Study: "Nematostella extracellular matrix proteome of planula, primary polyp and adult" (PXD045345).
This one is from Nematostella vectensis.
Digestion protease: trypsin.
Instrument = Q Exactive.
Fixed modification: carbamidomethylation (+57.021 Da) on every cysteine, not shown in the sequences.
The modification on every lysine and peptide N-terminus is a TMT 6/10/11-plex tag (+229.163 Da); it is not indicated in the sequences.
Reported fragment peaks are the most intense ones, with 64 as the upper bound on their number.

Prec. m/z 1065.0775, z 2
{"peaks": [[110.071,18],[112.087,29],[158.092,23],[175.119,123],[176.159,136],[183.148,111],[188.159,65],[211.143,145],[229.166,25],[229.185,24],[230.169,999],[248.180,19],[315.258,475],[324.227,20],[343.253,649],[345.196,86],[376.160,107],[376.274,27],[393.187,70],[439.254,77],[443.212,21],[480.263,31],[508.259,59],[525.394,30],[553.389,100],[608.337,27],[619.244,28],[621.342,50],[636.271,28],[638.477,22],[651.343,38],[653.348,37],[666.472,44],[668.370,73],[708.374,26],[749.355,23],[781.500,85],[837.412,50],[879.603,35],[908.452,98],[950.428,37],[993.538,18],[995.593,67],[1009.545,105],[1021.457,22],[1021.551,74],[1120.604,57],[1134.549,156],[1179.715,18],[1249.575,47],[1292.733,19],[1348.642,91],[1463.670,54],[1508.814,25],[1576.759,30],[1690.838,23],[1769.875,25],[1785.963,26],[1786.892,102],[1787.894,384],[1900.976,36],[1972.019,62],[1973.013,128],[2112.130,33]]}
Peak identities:
y(1) 175.119
y(6) 668.370
y(9) 1009.545
y(12) 1292.733
y(14) 1508.814
b(1) 345.196
b(2) 508.259
b(3) 621.342
b(4) 708.374
b(5) 837.412
b(6) 908.452
b(8) 1120.604
y(1)-NH3 158.092
y(6)-NH3 651.343
a(2) 480.263
imm(R-NH3) 112.087
tag ion 230.169
Proposed peptide: DYLSEALVPLMPPLGER [99%]
Modifications: only the fixed ones; Elemental formula: C94[13C]4H158N21[15N]O28S; Share of listed intensity explained: 33%; Bond coverage: 9 of 16; Observed mass: 2128.140 Da; Stretches of unproven order: L7-V8, P9-M11, P12-E16